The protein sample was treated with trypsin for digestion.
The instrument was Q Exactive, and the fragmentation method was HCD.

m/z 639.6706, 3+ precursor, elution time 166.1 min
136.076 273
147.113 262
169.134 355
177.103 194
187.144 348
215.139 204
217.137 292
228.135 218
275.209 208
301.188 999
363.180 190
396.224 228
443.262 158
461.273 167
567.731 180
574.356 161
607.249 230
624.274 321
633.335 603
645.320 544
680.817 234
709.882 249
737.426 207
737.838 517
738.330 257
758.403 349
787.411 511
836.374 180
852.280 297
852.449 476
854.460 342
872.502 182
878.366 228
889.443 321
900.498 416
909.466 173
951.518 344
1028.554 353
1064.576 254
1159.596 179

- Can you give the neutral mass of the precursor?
  Using (m/z − 1.00728) × 3, the mass is 1915.990 Da.

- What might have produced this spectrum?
  DTRFIPGLQMLSDAAPGK
ID confidence: 0.99

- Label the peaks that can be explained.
  y1 (147.113) | y3 (301.188) | int PGLQ (396.224) | y5 (443.262) | b5 (633.335) | y7 (645.320) | y8 (758.403) | b7 (787.411) | a8 (872.502) | y9 (889.443) | b8 (900.498) | b9 (1028.554) | b10 (1159.596)